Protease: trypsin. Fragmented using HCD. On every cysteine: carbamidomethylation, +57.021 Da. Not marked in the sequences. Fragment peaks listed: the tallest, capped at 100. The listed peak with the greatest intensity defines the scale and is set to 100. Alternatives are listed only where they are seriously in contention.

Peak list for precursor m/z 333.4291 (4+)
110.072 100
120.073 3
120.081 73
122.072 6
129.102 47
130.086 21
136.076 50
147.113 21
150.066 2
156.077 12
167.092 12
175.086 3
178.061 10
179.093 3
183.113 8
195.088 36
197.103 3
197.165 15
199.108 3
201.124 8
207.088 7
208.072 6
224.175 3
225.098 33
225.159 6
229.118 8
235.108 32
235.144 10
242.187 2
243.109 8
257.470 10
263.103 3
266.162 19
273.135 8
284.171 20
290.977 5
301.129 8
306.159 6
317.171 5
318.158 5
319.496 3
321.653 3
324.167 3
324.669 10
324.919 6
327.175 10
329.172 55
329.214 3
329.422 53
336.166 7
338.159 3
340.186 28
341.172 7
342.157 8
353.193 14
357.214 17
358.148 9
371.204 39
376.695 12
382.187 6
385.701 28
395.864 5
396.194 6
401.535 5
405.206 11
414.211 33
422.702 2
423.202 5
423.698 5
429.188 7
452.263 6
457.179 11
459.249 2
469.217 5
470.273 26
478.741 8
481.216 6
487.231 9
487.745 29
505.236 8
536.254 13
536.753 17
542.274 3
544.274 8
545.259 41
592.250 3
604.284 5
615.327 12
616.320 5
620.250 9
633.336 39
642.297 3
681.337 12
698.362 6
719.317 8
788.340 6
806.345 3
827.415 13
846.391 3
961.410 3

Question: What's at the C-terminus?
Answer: K, that is, lysine.

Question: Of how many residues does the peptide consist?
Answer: Number of residues: 11.

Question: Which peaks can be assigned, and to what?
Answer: 110.072: immonium H, 120.081: immonium F, 129.102: y1-H2O+, 130.086: y1-NH3+, 136.076: immonium Y, 147.113: y1+, 167.092: internal GH-CO, 195.088: internal GH, 197.103: internal SH-CO, 201.124: internal LD-CO, 207.088: internal SH-H2O, 224.175: b2-H2O+, 225.098: internal SH, 225.159: b2-NH3+, 229.118: internal LD, 235.108: internal DF-CO, 242.187: b2+, 257.470: y6+++, 263.103: internal DF, 266.162: y2-H2O+, 273.135: y9++++, 284.171: y2+, 301.129: internal HY, 317.171: y5++, 324.167: internal VSH, 329.172: parent-NH3++++, 329.422: parent-NH3++++ isotope, 340.186: b3-NH3+, 341.172: b6-NH3++, 342.157: internal FGH, 353.193: y3-H2O+, 357.214: b3+, 358.148: internal GHY, 371.204: y3+, 376.695: y6-H2O++, 385.701: y6++, 401.535: y10+++, 405.206: y7-H2O++, 414.211: y7++, 422.702: b7-NH3++, 452.263: y4-H2O+, 457.179: internal DFGH, 470.273: y4+, 478.741: y8-H2O++, 487.231: internal HYVS, 487.745: y8++, 536.254: y9-H2O++, 536.753: y9-H2O++ isotope, 544.274: b5-NH3+, 545.259: y9++, 615.327: y5-H2O+, 633.336: y5+, 681.337: b6-NH3+, 698.362: b6+, 827.415: y7+

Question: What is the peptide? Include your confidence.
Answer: {"KLDFGHYVSHK": "99%"}